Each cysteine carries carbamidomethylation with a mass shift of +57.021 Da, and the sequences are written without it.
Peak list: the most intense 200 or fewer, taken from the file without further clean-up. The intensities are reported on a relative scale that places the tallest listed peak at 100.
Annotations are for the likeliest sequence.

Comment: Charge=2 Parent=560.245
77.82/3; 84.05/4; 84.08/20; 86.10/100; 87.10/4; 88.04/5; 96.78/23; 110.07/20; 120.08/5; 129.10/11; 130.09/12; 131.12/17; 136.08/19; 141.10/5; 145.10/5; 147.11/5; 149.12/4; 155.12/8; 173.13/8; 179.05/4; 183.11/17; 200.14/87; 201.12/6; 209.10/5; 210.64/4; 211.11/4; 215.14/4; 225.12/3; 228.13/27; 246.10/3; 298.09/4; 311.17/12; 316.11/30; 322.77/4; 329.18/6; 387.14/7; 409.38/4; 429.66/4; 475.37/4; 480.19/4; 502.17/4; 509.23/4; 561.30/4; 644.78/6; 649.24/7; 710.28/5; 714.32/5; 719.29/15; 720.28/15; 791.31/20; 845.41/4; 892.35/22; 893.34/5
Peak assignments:
  179.05 y_1 +C
  316.11 y_2 +H
  387.14 y_3 +A
  502.17 y_4 +D
  649.24 y_5 +F
  720.28 y_6 +A
  791.31 y_7 +A
  892.35 y_8 +T
  228.13 b_2 +NL
  329.18 b_3 +T
  298.09 y_2-H2O
  211.11 b_2-NH3
  311.17 b_3-H2O
  200.14 a_2
  209.10 int(AH)
  215.14 int(LT)
  86.10 imm L/I
  88.04 imm D
  110.07 imm H
  120.08 imm F
  87.10 imm L/I isotope
First choice: NLTAAFDAHC
Certainty: very strong
PTMs: only the fixed ones
Elemental formula: C47H70N14O16S
Share of listed intensity explained: 62%
From protein: Bacilliredoxin BrxA (brxA, P54170)
Precursor neutral mass: 1118.475 Da
Order not shown by the fragments: N1-L2

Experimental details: The study's record names Escherichia coli and Bacillus subtilis subsp. subtilis 6051-HGW. Sample conditions: strain: ATCC 6051; material: cells; medium: Bacillus minimal medium with glucose; treatment: glucose-2-13C labeling; dose: 0% 13C2 glucose (natural abundance). Protein cleavage by trypsin. These are HCD spectra acquired on Q Exactive Plus.